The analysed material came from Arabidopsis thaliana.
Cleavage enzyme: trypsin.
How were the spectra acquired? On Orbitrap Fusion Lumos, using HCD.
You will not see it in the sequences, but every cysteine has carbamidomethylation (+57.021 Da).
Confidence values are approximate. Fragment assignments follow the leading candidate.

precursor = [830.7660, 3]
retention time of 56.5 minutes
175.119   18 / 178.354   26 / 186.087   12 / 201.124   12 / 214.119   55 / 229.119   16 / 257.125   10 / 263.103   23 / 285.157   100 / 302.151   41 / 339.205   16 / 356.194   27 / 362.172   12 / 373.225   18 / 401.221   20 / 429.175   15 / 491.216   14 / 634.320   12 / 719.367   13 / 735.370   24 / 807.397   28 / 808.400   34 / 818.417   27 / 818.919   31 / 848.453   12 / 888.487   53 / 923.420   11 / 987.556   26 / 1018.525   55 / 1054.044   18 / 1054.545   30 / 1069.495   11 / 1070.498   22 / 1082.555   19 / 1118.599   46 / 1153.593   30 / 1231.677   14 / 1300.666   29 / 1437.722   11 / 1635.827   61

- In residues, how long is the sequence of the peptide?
  It has 24 residues.

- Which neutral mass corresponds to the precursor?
  First m/z − 1.00728, then × 3: 2489.276 Da.

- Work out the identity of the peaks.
  175.12 [y1], 634.32 [y6], 735.37 [y7], 848.45 [y8], 1082.56 [y10], 1153.59 [y11], 1300.67 [y12], 1437.72 [y13], 719.37 [y13 2+], 1635.83 [y15], 818.42 [y15 2+], 1018.53 [y19 2+], 1054.04 [y20 2+], 214.12 [b2], 285.16 [b3], 186.09 [int(NA)], 201.12 [int(EV-CO)], 229.12 [int(EV)], 302.15 [int(PGF)], 339.21 [int(AVAP)], 356.19 [int(NAVA)], 401.22 [int(PGFV)], 818.92 [y15 2+ iso1], 1054.55 [y20 2+ iso1]

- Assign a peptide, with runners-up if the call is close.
  1. VNAVAPGFVPTHFASFITGSSEVR | 0.99
Likely also present: FDVEVFDPADDYVK [z=2] - 263.10 [b2], 362.17 [b3], 491.22 [b4], 807.40 [y7], 1069.50 [y9]